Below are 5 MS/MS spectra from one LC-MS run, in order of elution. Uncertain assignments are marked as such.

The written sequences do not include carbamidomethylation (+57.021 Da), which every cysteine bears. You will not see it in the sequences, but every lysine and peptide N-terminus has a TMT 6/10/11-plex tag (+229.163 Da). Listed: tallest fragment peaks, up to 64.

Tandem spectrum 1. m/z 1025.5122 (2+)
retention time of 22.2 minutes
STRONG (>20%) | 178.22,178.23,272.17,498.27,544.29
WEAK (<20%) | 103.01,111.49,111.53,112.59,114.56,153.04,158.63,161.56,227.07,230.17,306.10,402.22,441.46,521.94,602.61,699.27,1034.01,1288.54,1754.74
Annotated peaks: 272.17 y2 +PR, 498.27 y4 +PE, 402.22 b2 +GD, 544.29 b4 +AA, 230.17 whole tag
Peptide: GDAAAGPGAGAGAGAAAEPEPR
Confidence: 0.60
Alternative assignments: none

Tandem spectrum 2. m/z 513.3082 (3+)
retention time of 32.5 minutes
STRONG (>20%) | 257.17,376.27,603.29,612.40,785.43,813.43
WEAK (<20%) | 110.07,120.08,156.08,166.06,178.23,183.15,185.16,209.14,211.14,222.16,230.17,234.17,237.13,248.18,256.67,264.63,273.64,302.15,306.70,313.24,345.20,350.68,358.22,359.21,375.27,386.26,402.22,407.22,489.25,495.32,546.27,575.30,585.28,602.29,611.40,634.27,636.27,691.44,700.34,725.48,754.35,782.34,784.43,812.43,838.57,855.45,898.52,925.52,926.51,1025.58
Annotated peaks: 376.27 y1 +K, 257.17 y2^2+ +H, 612.40 y3 +V, 306.70 y3^2+, 725.48 y4 +I, 838.57 y5 +L, 402.22 b2 +GD, 489.25 b3 +S, 546.27 b4 +G, 603.29 b5 +G, 700.34 b6 +P, 813.43 b7 +L, 926.51 b8 +I, 1025.58 b9 +V, 495.32 y2-H2O, 585.28 b5-H2O, 575.30 a5, 785.43 a7, 898.52 a8, 183.15 internal-PL-CO, 209.14 internal-VH-CO, 211.14 internal-PL, 237.13 internal-VH, 110.07 imm. H, 230.17 whole tag
Peptide: GDSGGPLIVHK
Confidence: 0.99
Alternative assignments: none
Chemical formula: C63[13C]8H118N16[15N]2O19 | Theoretical neutral mass: 1536.9030 Da | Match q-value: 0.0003

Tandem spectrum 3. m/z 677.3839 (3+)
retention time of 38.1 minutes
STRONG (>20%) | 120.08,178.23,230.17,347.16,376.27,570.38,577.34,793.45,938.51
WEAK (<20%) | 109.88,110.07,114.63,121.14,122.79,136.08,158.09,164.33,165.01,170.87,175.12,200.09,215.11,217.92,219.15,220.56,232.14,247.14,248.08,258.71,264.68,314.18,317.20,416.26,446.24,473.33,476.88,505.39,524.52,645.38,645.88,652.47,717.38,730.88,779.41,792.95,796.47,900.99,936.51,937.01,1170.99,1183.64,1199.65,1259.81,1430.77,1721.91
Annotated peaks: 376.27 y1 +K, 473.33 y2 +P, 570.38 y3 +P, 796.47 y5 +PE, 792.95 y12^2+, 317.20 b1 +S, 446.24 b2 +E, 730.88 b11^2+, 779.41 b12^2+ +P, 120.08 imm. F, 230.17 whole tag, 793.45 y12^2+ isotope
Peptide: SEPFSTSLRPEPPK
Confidence: 0.90
Alternative assignments: none
Chemical formula: C86[13C]8H150N20[15N]2O27 | Theoretical neutral mass: 2029.1250 Da | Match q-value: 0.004 | Protein: Bromodomain containing 4 (Brd4, D3ZGX8) | Taxon: Rattus norvegicus

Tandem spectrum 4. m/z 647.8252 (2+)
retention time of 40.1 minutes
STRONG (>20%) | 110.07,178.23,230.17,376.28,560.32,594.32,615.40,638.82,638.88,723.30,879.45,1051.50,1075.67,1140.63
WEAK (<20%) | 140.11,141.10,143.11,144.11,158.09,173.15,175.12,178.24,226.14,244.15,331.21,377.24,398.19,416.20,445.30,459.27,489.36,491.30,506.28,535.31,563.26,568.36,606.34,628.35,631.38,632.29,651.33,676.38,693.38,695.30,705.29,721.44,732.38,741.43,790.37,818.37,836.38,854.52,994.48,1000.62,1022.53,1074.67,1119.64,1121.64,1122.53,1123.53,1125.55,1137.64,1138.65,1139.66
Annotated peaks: 175.12 y1 +R, 331.21 y3 +GV, 836.38 y7, 459.27 b2 +TQ, 158.09 y1-NH3, 818.37 y7-H2O, 638.82 precursor-H2O^2+, 230.17 whole tag
Peptide: TQDM(ox)GWGVR
Confidence: 0.90
Alternative assignments: none
Chemical formula: C52[13C]4H88N15[15N]O17S | Theoretical neutral mass: 1293.6339 Da | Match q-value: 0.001

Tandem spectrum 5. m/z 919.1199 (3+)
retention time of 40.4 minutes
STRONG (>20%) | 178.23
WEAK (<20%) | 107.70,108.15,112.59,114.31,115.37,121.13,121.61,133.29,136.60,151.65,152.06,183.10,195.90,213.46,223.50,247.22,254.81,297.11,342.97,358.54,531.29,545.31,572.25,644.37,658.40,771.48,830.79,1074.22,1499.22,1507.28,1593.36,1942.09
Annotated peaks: 531.29 y5, 644.37 y6 +L, 545.31 b3 +DTV, 658.40 b4 +I, 771.48 b5 +I
Peptide: DTVIIVSEPSEDEESHDLPSATR
Confidence: 0.60
Alternative assignments: none

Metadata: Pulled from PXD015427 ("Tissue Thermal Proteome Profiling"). Biological source: Rattus norvegicus. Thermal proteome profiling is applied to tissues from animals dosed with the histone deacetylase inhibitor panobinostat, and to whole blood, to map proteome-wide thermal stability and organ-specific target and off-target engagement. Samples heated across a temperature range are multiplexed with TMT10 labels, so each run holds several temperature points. The digest was prepared with trypsin. Instrument: Q Exactive (fragmentation by HCD).